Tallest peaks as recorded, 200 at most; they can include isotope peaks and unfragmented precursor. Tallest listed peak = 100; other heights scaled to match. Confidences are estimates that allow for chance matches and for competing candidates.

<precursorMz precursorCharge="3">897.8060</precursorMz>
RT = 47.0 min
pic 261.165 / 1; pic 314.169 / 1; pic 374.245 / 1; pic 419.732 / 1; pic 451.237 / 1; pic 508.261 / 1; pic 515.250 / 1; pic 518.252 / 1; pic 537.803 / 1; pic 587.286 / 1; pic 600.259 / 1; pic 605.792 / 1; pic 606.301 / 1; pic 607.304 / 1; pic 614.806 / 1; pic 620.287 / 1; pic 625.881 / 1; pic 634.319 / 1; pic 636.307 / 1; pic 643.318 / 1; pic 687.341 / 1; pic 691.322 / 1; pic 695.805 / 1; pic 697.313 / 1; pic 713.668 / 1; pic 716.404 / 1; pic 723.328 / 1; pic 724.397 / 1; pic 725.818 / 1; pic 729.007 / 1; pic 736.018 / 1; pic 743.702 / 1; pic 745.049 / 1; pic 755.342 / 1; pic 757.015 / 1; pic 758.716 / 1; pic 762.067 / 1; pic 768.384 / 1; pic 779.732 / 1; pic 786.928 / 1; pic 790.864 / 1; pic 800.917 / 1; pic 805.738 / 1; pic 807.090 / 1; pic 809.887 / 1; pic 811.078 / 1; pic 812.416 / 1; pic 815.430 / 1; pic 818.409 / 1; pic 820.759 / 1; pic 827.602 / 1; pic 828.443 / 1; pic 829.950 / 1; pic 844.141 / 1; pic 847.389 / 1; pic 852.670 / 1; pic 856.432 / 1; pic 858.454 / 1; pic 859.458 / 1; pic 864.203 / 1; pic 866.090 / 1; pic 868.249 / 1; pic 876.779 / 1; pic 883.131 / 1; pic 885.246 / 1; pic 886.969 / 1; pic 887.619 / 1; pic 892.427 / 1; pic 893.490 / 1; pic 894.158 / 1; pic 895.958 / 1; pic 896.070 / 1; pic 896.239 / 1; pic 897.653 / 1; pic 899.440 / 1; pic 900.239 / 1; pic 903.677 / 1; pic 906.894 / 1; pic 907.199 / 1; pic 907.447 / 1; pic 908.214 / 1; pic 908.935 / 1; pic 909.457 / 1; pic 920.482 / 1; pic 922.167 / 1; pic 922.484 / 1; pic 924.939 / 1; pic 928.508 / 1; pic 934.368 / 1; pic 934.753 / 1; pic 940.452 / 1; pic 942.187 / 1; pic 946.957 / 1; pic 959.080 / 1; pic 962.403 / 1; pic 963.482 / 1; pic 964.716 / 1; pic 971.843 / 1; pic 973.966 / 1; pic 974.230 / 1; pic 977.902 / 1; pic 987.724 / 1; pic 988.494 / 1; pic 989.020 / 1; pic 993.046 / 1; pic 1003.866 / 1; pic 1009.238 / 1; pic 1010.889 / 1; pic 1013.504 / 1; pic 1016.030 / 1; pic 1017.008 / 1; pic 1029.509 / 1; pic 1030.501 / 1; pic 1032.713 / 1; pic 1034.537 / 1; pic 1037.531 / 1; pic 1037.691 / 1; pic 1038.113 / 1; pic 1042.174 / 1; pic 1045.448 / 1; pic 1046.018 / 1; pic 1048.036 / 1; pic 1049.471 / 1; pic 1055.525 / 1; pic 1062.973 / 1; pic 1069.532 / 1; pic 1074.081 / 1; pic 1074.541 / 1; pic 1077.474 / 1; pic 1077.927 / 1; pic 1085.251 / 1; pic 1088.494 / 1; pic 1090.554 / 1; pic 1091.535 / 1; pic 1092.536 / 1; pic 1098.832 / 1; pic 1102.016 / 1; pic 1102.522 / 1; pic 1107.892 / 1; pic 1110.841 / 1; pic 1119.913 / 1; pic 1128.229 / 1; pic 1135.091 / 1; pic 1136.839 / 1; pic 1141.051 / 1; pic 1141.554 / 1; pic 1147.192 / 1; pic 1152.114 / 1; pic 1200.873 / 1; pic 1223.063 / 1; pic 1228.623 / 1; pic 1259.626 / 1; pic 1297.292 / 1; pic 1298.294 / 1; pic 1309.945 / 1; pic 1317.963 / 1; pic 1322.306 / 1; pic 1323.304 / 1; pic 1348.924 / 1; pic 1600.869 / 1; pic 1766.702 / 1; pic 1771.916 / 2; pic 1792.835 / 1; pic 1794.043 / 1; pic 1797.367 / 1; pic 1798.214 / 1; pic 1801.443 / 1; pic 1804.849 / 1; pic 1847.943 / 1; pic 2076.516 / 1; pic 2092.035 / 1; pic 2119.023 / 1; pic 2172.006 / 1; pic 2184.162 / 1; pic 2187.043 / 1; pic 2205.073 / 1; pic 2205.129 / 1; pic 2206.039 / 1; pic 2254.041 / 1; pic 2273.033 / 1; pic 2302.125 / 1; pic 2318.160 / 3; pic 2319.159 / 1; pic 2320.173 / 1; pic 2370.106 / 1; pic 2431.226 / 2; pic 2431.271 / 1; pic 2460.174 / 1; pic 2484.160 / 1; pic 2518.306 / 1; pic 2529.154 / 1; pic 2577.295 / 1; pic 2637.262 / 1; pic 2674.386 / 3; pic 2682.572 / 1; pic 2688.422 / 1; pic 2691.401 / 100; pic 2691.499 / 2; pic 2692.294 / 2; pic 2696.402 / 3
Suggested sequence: LFILNDKTQVFSGHGNPTTIGFER (0.60); or another sequence or form (0.40)
Measured neutral mass: 2690.396 Da
Annotation: 451.237 y3 +FER | 508.261 y4 +G | 920.482 y8 | 1034.537 y9 +N | 1091.535 y10 +G | 1228.623 y11 +H | 614.806 y11 2+ | 643.318 y12 2+ +G | 809.887 y15 2+ +VFS | 988.494 y18 2+ +KTQ | 1046.018 y19 2+ +D | 2205.073 y20 +N | 2318.160 y21 +L | 2431.226 y22 +I | 811.078 y22 3+ | 374.245 b3 +LFI | 716.404 b6 +LND | 1600.869 b14 | 800.917 b14 2+ | 1771.916 b16 +GN | 2184.162 b20 | 1074.541 y10-NH3 | 605.792 y11-H2O 2+ | 634.319 y12-H2O 2+ | 2187.043 y20-H2O | 928.508 b8-NH3 | 2691.401 prec | 1092.536 y10 isotope | 2319.159 y21 isotope | 2320.173 y21 2nd isotope

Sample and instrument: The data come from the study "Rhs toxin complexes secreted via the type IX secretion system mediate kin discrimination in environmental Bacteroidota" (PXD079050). The biological source of the sample is Chryseobacterium nematophagum. The sample: material: culture supernatant (secreted proteins); time: overnight culture; extract: TCA precipitation. Digestion enzyme: trypsin. Spectra were acquired on timsTOF HT.